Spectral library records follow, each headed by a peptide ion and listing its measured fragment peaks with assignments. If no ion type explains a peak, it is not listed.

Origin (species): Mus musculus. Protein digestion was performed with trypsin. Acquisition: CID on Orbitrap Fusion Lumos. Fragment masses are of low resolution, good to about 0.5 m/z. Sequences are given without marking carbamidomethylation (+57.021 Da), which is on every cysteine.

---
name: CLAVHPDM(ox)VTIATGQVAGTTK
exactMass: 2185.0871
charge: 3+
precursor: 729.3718
m_z: [406.23, 444.18, 570.96, 627.41, 663.01, 761.34, 762.39, 855.54, 862.42, 919.49, 933.51, 1020.57]
i: [527, 400, 466, 755, 652, 989, 364, 509, 769, 999, 602, 402]
label: ["y4", "b4", "b10^2+", "b11^2+", "b12^2+", "y8", "y8 isotope", "b16^2+", "y9", "b18^2+", "y10", "b20^2+"]
Match confidence: high, 99%

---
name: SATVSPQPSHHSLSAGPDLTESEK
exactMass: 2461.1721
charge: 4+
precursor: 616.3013
m_z: [363.19, 459.86, 492.26, 523.78, 567.37, 593.33, 688.32, 689.33, 706.38, 764.07, 768.97, 772.98, 918.33, 935.69]
i: [143, 699, 290, 120, 120, 629, 151, 170, 131, 622, 999, 270, 191, 166]
label: ["y3", "y8^2+", "y4", "y10^2+", "y11^2+", "y5", "y6-H2O", "y6-NH3", "y6", "b16-H2O^2+", "y22^3+", "b16^2+ or b23^3+", "y8", "b19^2+"]
Match confidence: high, 99%